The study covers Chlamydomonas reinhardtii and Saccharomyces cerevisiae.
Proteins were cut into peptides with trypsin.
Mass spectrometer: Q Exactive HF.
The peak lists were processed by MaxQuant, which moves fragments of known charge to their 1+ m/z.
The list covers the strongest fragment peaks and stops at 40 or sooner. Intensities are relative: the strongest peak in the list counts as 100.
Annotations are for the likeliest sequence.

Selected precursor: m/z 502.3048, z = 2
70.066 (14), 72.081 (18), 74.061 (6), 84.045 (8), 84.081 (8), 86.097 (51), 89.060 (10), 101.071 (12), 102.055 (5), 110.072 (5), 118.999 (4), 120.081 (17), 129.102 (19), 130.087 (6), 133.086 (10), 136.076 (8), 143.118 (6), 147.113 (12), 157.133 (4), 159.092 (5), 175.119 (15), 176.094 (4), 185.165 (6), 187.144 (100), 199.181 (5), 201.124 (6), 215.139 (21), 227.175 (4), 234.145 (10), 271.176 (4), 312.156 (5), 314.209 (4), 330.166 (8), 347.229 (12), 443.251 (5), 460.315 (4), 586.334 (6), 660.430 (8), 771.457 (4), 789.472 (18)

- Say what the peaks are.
  y1 (147.113) | y2 (234.145) | y3 (347.229) | y4 (460.315) | y6 (660.430) | y7 (789.472) | b2 (215.139) | y1-H2O (129.102) | y1-NH3 (130.087) | y7-H2O (771.457) | a1 (74.061) | a2 (187.144) | int(LI-CO) (199.181) | int(SL) (201.124) | int(LI) (227.175) | int(LES-H2O) (312.156) | int(SLI) (314.209) | int(LES) (330.166) | int(LESL) (443.251) | immonium E-H2O (84.045) | immonium K-NH3 (84.081) | immonium L/I (86.097) | immonium E (102.055)

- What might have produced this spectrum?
  TLESLILSK
Match confidence: secure